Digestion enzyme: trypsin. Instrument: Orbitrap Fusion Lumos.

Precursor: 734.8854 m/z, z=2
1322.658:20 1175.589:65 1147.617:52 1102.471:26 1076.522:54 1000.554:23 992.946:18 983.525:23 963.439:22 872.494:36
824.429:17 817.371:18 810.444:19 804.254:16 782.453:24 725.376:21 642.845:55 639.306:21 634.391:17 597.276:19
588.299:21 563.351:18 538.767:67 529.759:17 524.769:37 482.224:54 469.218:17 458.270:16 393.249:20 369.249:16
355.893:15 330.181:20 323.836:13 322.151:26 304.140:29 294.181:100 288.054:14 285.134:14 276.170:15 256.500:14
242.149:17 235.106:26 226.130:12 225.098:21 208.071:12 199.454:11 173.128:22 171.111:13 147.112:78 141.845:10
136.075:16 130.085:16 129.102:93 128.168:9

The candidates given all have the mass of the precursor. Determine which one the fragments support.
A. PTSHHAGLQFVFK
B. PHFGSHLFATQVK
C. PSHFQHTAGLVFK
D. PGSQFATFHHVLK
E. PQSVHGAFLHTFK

(C)

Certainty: very strong, 99%
Fragment matches: y1-H2O+ at 129.102, y1-NH3+ at 130.085, y1+ at 147.112, int(GL) at 171.111, int(SH) at 225.098, int(AGL) at 242.149, y2-H2O+ at 276.170, int(HF) at 285.134, y2+ at 294.181, b3-H2O+ at 304.140, b3+ at 322.151, y3+ at 393.249, b4+ at 469.218, b9++ at 482.224, b10-H2O++ at 529.759, b10++ at 538.767, y5+ at 563.351, b11++ at 588.299, b5+ at 597.276, y6+ at 634.391, y11++ at 642.845, b7-H2O+ at 817.371, y8+ at 872.494, b9+ at 963.439, y9-NH3+ at 983.525, y9+ at 1000.554, b10+ at 1076.522, y10+ at 1147.617, b11+ at 1175.589, b12+ at 1322.658